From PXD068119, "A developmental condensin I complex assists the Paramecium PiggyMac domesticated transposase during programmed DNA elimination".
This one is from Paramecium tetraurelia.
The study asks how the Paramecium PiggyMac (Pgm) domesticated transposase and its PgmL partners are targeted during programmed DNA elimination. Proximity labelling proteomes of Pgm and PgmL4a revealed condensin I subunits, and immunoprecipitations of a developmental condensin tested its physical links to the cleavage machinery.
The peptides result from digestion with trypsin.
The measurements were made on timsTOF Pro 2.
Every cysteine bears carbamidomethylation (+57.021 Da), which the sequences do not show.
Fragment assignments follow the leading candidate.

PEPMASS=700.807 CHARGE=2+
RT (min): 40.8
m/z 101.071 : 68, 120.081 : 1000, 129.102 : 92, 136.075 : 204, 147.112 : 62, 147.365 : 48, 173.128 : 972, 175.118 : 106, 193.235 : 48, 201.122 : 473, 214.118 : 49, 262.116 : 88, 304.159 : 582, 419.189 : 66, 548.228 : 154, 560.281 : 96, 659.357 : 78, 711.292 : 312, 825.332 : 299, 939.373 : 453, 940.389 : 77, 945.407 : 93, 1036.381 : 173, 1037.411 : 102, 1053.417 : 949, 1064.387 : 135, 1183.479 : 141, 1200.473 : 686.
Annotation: 175.118 = y1 +R; 304.159 = y2 +E; 419.189 = y3 +D; 548.228 = y4 +E; 711.292 = y5 +Y; 825.332 = y6 +N; 939.373 = y7 +N; 1053.417 = y8 +N; 1200.473 = y9 +F; 201.122 = b2 +SL; 1036.381 = y8-NH3; 173.128 = a2; 262.116 = internal FN; 120.081 = immonium F; 136.075 = immonium Y
Best candidate: SLFNNNYEDER
Probability: 0.99
Modifications: none
Calculated monoisotopic mass: 1399.6004 Da
Backbone bonds with an ion: 9 of 10
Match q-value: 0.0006
Residues whose order the peaks leave open: S1-L2